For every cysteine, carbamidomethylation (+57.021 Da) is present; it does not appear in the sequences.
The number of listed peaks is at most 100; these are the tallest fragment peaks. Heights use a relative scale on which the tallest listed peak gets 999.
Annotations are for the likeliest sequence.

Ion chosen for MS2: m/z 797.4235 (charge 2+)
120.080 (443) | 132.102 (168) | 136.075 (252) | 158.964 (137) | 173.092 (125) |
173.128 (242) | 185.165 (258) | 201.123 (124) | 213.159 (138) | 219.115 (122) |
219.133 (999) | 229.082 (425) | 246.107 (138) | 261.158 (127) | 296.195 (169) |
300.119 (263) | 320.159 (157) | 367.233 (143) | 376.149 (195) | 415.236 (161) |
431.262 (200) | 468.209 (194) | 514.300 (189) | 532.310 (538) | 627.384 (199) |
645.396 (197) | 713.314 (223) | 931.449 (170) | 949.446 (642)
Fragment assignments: 132.10 -> y1; 219.13 -> y2; 949.45 -> y10; 213.16 -> b2; 532.31 -> b5; 645.40 -> b6; 201.12 -> y2-H2O; 296.20 -> b3-H2O; 367.23 -> b4-H2O; 514.30 -> b5-H2O; 627.38 -> b6-H2O; 185.17 -> a2; 173.09 -> int TA; 246.11 -> int SGT; 261.16 -> int FL; 300.12 -> int PDS; 320.16 -> int TAF; 120.08 -> imm(F)
Candidates:
1. VLTAFLPDSSVSGTSL	90%
PTMs: none
Chemical formula: C71H116N16O25
Calculated monoisotopic mass: 1592.8298 Da
Precursor mass error: +1.7 ppm
Matched intensity: 68%
Cleavages seen: 5 of 15
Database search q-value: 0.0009
Observed mass: 1592.832 Da

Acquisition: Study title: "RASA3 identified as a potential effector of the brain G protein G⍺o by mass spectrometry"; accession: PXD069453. The sample was sourced from Mus musculus. Experimental condition: material: whole brain lysate immunoprecipitate; treatment: anti-Gαo IP, GTPγS; dose: 100 µM nucleotide; extract: gel plug in-gel tryptic digest. The digesting enzyme was trypsin. Measurements were performed with Q Exactive Plus as the instrument.